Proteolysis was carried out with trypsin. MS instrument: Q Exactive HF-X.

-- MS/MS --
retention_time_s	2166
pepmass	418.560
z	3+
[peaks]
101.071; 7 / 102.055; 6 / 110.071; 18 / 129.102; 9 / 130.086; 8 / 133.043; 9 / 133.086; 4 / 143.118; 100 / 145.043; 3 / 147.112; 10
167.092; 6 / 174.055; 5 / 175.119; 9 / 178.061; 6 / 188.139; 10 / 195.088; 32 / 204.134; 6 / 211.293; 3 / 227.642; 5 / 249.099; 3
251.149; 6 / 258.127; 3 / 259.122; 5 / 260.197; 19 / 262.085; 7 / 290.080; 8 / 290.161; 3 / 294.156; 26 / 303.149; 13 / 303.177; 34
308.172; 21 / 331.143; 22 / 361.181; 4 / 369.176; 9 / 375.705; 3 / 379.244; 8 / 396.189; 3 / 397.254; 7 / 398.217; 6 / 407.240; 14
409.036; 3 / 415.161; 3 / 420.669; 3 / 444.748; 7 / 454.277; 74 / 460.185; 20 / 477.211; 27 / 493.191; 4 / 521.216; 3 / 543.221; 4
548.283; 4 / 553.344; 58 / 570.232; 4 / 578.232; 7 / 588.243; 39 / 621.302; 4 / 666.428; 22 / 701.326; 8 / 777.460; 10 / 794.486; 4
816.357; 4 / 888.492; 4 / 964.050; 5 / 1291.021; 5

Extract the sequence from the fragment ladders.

Neutral precursor mass: 1252.658 Da, from m/z 418.560 at charge 3+.

y series read C-terminus first; origin at water plus a proton (19.018):
y1 147.112: +128.094 = K
y2 260.197: +113.085 = L/I
y3 397.254: +137.057 = H
y4 454.277: +57.023 = G
y5 553.344: +99.067 = V
y6 666.428: +113.084 = L/I
y7 794.486: +128.058 = Q
The whole peptide (MH+) lies 459.18 above the last y ion, matching an unread stretch

b ladder as read from the N-terminus, with a proton (1.007) as the base:
b(n) 331.143: +330.136 = an unread stretch
b(n) 460.185: +129.042 = E
b(n) 588.243: +128.058 = Q
b(n) 701.326: +113.083 = L/I

What the steps support is {330.136}EQLVGHLK; they leave the rest open. L is written for L/I.

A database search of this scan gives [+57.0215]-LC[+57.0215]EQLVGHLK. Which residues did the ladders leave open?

- [+57.0215]-LC[+57.0215]: calculated 330.136, observed 330.136
The peptide's calculated mass is 1252.660 Da.

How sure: high
Assignments:
m/z 101.071: Imm-Q
m/z 102.055: Imm-E
m/z 110.071: Imm-H
m/z 129.102: y1-H2O
m/z 130.086: y1-NH3
m/z 133.043: Imm-C(cam)
m/z 143.118: a1
m/z 147.112: y1
m/z 167.092: internal GH-CO
m/z 195.088: internal GH
m/z 227.642: y4++
m/z 251.149: internal HL
m/z 260.197: y2
m/z 262.085: internal C[+57.0215]E-CO
m/z 290.080: internal C[+57.0215]E
m/z 294.156: internal VGH
m/z 303.149: a2
m/z 308.172: internal GHL
m/z 331.143: b2
m/z 379.244: y3-H2O
m/z 397.254: y3
m/z 407.240: internal LVGH
m/z 454.277: y4
m/z 460.185: b3
m/z 553.344: y5
m/z 570.232: b4-H2O
m/z 588.243: b4
m/z 666.428: y6
m/z 701.326: b5
m/z 777.460: y7-NH3
m/z 794.486: y7